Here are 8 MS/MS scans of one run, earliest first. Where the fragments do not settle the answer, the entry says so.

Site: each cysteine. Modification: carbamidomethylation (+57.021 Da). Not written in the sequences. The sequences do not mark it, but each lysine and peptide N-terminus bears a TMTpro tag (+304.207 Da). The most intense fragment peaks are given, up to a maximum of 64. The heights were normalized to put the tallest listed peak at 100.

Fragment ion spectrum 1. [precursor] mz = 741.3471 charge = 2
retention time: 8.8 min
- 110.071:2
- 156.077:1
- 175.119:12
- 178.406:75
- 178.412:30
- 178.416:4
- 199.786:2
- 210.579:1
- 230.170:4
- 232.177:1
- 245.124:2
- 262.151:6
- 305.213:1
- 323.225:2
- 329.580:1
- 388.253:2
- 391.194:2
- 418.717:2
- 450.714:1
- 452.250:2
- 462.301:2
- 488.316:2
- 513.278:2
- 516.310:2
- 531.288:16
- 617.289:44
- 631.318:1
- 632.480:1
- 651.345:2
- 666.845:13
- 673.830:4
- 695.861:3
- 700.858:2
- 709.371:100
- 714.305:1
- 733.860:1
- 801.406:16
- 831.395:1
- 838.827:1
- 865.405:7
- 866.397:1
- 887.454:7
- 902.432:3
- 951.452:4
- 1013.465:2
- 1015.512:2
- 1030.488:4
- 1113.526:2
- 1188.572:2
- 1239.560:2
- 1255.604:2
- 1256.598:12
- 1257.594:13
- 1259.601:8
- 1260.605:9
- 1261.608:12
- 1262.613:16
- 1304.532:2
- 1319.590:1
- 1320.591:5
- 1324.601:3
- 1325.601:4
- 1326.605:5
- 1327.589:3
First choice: PNM[Oxidation]SDPEESR - 99%
Chemical formula: C53[13C]7H97N15[15N]2O24S
Peak annotations: y1 at 175.119; y2-NH3 at 245.124; y2 at 262.151; whole tag at 305.213; y3 at 391.194; a2 at 488.316; b2 at 516.310; y5 at 617.289; y6-H2O at 714.305; b5-CH4SO at 801.406; b5 at 865.405

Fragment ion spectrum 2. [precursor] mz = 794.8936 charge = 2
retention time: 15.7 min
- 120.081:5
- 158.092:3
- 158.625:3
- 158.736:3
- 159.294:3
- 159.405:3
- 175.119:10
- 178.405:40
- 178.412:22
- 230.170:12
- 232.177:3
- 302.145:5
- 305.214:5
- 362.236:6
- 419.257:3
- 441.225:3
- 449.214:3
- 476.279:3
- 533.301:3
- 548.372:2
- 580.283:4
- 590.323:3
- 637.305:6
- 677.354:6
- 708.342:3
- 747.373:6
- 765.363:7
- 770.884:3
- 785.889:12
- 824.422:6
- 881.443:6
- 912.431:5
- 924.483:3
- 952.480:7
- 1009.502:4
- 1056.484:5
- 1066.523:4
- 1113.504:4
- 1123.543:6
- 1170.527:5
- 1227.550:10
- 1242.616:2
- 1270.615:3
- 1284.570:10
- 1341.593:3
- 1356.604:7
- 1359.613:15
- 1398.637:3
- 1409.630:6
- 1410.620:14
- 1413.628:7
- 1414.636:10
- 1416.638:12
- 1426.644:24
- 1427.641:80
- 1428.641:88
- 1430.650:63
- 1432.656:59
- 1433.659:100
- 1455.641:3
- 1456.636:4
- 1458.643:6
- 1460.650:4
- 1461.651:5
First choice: GGGGGSFGAGGGFGSR - 99%
Chemical formula: C61[13C]7H102N20[15N]2O22
Peak annotations: immonium F at 120.081; y1-NH3 at 158.092; y1 at 175.119; y3-NH3 at 302.145; whole tag at 305.214; b1 at 362.236; b2 at 419.257; y4-NH3 at 449.214; b3 at 476.279; b4 at 533.301; y6 at 580.283; b5 at 590.323; y7 at 637.305; b6 at 677.354; y8 at 708.342; y9 at 765.363; precursor-H2O²⁺ at 785.889; b7 at 824.422; b8 at 881.443; y10 at 912.431; a9 at 924.483; b9 at 952.480; b10 at 1009.502; y12 at 1056.484; b11 at 1066.523; y13 at 1113.504; b12 at 1123.543; y14 at 1170.527; y15 at 1227.550; a13 at 1242.616; b13 at 1270.615

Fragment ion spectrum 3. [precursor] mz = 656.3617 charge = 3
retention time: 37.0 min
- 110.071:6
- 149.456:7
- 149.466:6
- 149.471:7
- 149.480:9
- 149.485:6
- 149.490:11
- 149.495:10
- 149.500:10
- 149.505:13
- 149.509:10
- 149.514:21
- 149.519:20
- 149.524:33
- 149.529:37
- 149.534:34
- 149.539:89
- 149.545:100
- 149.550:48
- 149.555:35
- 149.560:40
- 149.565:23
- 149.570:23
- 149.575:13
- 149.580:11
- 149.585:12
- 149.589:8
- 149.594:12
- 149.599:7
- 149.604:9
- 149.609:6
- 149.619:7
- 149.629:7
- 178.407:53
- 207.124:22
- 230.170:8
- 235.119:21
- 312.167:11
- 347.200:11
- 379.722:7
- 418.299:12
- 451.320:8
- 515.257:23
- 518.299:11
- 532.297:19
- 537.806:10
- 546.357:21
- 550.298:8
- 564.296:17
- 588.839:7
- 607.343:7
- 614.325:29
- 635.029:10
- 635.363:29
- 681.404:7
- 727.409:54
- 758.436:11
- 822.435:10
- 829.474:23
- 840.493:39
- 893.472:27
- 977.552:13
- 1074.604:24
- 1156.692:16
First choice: LQM[Oxidation]EAPHIIVGT[Formyl]PGR - 85%
Chemical formula: C80[13C]7H144N22[15N]2O25S
Peak annotations: immonium H at 110.071; y3-NH3 at 312.167; b1 at 418.299; y5 at 515.257; y10²⁺ at 537.806; b2 at 546.357; b7²⁺ at 564.296; y6 at 614.325; precursor-CH4SO³⁺ at 635.029; y7 at 727.409; b4-CH4SO at 758.436; b4 at 822.435; b5-CH4SO at 829.474; y8 at 840.493; b5 at 893.472; y9 at 977.552; y10 at 1074.604

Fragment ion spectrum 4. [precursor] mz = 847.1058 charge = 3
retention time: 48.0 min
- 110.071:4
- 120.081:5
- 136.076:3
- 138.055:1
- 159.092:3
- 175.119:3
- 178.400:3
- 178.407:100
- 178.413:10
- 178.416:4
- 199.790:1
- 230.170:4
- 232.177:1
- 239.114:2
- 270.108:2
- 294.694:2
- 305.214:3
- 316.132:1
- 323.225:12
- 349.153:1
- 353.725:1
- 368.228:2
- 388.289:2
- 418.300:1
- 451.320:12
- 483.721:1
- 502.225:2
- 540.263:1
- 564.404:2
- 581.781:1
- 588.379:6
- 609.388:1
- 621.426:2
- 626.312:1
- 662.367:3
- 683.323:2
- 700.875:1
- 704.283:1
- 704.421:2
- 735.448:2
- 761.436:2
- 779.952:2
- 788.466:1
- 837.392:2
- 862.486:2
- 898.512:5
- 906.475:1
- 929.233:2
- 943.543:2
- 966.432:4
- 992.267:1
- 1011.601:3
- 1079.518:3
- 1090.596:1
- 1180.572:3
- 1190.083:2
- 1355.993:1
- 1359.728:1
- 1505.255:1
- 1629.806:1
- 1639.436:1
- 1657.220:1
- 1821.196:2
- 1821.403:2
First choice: SGEGSDELTQGYIYFHK - 99%
Chemical formula: C102[13C]14H173N23[15N]4O36
Peak annotations: immonium H at 110.071; immonium F at 120.081; immonium Y at 136.076; y2²⁺ at 294.694; whole tag at 305.214; internal QGY at 349.153; y3²⁺ at 368.228; y1 at 451.320; y2 at 588.379; y3 at 735.448; b6 at 837.392; y4 at 898.512; b7 at 966.432; y5 at 1011.601; b8 at 1079.518; b9 at 1180.572; y8 at 1359.728

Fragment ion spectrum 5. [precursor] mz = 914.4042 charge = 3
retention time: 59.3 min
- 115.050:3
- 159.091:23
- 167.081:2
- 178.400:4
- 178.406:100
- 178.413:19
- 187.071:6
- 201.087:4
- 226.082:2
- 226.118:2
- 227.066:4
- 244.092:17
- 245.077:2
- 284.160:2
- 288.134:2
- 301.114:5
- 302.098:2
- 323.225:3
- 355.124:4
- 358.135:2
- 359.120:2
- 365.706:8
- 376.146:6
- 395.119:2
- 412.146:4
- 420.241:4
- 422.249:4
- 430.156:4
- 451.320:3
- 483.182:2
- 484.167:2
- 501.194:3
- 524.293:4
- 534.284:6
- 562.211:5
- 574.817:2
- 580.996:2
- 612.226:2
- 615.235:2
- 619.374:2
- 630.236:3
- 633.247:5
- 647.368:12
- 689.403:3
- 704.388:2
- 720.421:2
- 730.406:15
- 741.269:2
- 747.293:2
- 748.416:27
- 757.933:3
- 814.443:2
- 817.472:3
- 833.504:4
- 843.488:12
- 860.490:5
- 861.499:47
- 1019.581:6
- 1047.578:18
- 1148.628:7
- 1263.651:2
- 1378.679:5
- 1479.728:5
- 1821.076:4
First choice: DNLTLWTS[Formyl]DTQGDEAEAGEGGEN - 90%
Chemical formula: C106[13C]7H170N28[15N]2O49
Peak annotations: y1-H2O at 115.050; immonium W at 159.091; internal GE at 187.071; internal EA at 201.087; y2-H2O at 244.092; y2-NH3 at 245.077; internal WT at 288.134; y3-H2O at 301.114; y3-NH3 at 302.098; y4-H2O at 358.135; y4-NH3 at 359.120; y4 at 376.146; b1 at 420.241; internal QGDE at 430.156; b2 at 534.284; y6 at 562.211; y7-H2O at 615.235; a3 at 619.374; y7 at 633.247; b3 at 647.368; a4 at 720.421; b4-H2O at 730.406; b4 at 748.416; a5 at 833.504; b5-H2O at 843.488; b5 at 861.499; a6 at 1019.581; b6 at 1047.578; b7 at 1148.628; b8 at 1263.651; b9 at 1378.679; b10 at 1479.728

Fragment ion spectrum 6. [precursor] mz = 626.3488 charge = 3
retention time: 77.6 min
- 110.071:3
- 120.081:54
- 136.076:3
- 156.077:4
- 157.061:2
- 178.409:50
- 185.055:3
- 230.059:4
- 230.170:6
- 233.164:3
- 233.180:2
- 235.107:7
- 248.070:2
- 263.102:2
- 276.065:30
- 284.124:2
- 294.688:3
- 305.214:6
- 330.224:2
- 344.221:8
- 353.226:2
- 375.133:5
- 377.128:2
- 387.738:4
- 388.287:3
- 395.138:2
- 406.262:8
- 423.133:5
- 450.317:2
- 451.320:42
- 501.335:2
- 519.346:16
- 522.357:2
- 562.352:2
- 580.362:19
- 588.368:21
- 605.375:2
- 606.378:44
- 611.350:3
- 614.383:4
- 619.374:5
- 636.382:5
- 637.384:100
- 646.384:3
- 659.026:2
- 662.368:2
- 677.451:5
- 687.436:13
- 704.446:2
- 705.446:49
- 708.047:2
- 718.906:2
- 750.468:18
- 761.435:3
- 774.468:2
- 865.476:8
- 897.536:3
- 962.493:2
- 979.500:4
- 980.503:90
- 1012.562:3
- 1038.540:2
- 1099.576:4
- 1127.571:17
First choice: TLSVCDFLGEK - 99%
Chemical formula: C71[13C]14H139N15[15N]4O25S
Peak annotations: immonium F at 120.081; internal DF-CO at 235.107; internal CD-CO at 248.070; internal DF at 263.102; internal CD at 276.065; whole tag at 305.214; internal VCD at 375.133; b1 at 406.262; internal CDF at 423.133; y1 at 451.320; b2-H2O at 501.335; b2 at 519.346; y2-H2O at 562.352; y2 at 580.362; b3-H2O at 588.368; b3 at 606.378; y3-H2O at 619.374; y3 at 637.384; a4 at 677.451; b4-H2O at 687.436; b4 at 705.446; y4 at 750.468; b5 at 865.476; y5 at 897.536; b6-H2O at 962.493; b6 at 980.503; y6 at 1012.562; a7 at 1099.576; b7 at 1127.571

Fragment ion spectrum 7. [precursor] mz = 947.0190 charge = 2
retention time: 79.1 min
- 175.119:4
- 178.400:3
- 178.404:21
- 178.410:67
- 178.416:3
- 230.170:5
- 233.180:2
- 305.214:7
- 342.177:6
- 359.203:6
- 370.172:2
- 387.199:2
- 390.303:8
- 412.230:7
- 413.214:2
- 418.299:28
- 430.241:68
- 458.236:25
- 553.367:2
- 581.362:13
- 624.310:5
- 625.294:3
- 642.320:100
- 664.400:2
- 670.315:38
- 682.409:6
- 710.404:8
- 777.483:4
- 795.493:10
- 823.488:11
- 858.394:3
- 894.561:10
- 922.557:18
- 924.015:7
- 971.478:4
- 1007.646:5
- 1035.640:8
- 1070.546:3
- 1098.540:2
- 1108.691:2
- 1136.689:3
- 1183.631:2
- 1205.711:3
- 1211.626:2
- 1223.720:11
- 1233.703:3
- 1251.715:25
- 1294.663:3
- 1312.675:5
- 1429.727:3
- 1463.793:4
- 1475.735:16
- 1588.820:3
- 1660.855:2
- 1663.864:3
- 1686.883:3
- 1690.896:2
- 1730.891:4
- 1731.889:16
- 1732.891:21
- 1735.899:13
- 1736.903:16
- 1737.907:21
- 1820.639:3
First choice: LYT[Formyl]LVLTDPDAPSR - 30%
Peak annotations: y1 at 175.119; whole tag at 305.214; y3-NH3 at 342.177; y3 at 359.203; y7-H2O²⁺ at 370.172; a1 at 390.303; y4-H2O at 412.230; y4-NH3 at 413.214; b1 at 418.299; y4 at 430.241; a2 at 553.367; b2 at 581.362; y6-H2O at 624.310; y6-NH3 at 625.294; y6 at 642.320; a3 at 682.409; b3 at 710.404; a4 at 795.493; b4 at 823.488; y8 at 858.394; a5 at 894.561; b5 at 922.557; y9 at 971.478; a6 at 1007.646; b6 at 1035.640; y10 at 1070.546; a7 at 1108.691; b7 at 1136.689; y11 at 1183.631; a8 at 1223.720; b8-H2O at 1233.703; b8 at 1251.715; y12-H2O at 1294.663; y12 at 1312.675; b10 at 1463.793; y13 at 1475.735

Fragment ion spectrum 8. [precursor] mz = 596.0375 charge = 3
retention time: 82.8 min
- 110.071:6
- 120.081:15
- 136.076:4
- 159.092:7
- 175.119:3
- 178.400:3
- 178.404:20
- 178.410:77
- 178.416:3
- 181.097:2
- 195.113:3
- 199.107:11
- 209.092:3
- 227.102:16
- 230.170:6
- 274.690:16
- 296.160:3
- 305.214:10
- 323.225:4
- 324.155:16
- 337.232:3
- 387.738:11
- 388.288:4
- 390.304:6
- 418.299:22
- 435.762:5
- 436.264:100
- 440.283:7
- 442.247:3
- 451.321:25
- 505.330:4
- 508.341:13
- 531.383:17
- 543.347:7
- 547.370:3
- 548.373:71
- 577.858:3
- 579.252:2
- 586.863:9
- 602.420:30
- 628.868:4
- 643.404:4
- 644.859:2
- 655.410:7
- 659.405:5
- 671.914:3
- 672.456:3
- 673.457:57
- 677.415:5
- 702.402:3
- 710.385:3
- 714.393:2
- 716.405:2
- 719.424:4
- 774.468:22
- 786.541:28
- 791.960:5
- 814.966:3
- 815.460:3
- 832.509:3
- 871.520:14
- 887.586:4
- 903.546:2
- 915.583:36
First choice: ILAALEPPEPK - 99%
Chemical formula: C71[13C]14H142N14[15N]4O22
Peak annotations: internal PP at 195.113; internal EP-CO at 199.107; internal EP-H2O at 209.092; internal EP at 227.102; y2²⁺ at 274.690; whole tag at 305.214; internal EPP at 324.155; y4²⁺ at 387.738; a1 at 390.304; b1 at 418.299; y5²⁺ at 436.264; y1 at 451.321; b2 at 531.383; y2 at 548.373; b3 at 602.420; y3-H2O at 659.405; b4 at 673.457; y3 at 677.415; y4 at 774.468; b5 at 786.541; y5 at 871.520; a6 at 887.586; b6 at 915.583

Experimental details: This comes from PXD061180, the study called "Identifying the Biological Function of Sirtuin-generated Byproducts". Sampled organism(s): Homo sapiens. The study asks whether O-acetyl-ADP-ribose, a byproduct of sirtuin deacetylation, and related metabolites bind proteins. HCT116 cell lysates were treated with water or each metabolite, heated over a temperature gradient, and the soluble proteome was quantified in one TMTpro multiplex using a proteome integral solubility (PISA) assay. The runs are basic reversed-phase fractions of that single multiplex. The sample: strain: HCT116; material: cell lysate; extract: soluble fraction after 48-58 °C heat gradient; multiplexed treatments: water control, O-acetyl-ADP-ribose, ADP-ribose, nicotinamide, NAD, AMP (1 mM each). Cleaved with trypsin. MS/MS on Orbitrap Fusion Lumos, fragmentation by HCD.